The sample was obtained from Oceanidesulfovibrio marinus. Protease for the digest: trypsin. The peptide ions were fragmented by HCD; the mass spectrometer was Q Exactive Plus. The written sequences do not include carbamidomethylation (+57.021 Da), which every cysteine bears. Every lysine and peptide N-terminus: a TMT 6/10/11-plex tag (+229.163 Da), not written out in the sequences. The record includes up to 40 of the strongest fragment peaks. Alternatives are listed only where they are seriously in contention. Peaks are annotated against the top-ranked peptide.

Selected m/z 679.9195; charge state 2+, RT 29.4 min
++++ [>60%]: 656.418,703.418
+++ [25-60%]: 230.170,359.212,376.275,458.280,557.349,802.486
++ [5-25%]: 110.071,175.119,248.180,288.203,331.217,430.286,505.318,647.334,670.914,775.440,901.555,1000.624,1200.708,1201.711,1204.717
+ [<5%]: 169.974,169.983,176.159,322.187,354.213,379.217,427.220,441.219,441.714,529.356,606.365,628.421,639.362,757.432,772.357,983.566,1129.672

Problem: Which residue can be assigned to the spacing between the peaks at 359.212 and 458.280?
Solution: The gap is 99.068, which matches valine (V), residue mass 99.068.

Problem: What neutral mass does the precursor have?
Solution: The value is 1357.824 Da, the product of (m/z − 1.00728) and 2.

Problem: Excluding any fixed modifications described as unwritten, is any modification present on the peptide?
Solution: No modification to report.

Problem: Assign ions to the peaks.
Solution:
mz,ion
703.418,y4
656.418,b4
557.349,b3
230.170,tag ion
359.212,b1
458.280,b2
376.275,y1
802.486,y5
901.555,y6
1000.624,y7
331.217,a1
430.286,a2
670.914,p-18^2
505.318,y2
628.421,a4
427.220,internal VPTE
606.365,y3
983.566,b7
529.356,a3

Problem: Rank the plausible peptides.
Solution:
1. EVVVPTEK, very high, 99%

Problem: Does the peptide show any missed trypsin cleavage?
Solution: No.

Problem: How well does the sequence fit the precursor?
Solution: A theoretical m/z of 679.9184 puts the error at +1.6 ppm.

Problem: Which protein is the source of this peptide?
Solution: Transcription termination/antitermination protein NusG (nusG, A0A6P1ZHB7), residues 60 to 67.

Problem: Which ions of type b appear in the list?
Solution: b1, b2, b3, b4 and b7.